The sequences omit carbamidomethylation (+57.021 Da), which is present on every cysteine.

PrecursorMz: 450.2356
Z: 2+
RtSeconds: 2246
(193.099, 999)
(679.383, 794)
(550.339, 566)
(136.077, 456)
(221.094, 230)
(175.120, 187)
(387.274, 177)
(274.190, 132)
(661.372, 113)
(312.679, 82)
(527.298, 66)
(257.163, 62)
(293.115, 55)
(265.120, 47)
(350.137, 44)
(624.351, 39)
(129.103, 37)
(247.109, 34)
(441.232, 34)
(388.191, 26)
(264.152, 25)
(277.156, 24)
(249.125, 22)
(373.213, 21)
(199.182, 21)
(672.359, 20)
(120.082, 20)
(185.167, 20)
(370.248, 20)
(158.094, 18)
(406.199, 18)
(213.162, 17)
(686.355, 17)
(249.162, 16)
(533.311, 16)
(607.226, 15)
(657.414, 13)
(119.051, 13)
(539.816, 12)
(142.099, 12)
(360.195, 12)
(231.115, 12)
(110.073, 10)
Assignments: 175.120 y1 | 274.190 y2 | 387.274 y3 | 550.339 y4 | 679.383 y5 | 221.094 b2 | 350.137 b3 | 158.094 y1-NH3 | 257.163 y2-NH3 | 370.248 y3-NH3 | 533.311 y4-NH3 | 661.372 y5-H2O | 193.099 a2 | 441.232 prec-H2O(2+) | 185.167 internal IV-CO | 213.162 internal IV | 249.162 internal YI-CO | 265.120 internal YE-CO | 277.156 internal YI | 293.115 internal YE | 388.191 internal EYI-H2O | 406.199 internal EYI | 136.077 imm. Y
Top candidate: GYEYIVR
P(correct): 99%
Mods: none | Molecular formula: C42H62N10O12 | Precursor mass error: +2.0 ppm | Intensity explained: 89% | Cleavages seen: 5 of 6 | Taxon: Homo sapiens | Observed mass: 898.457 Da

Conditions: The sample was taken from Homo sapiens. Proteolysis: trypsin. Peptides were fragmented with HCD.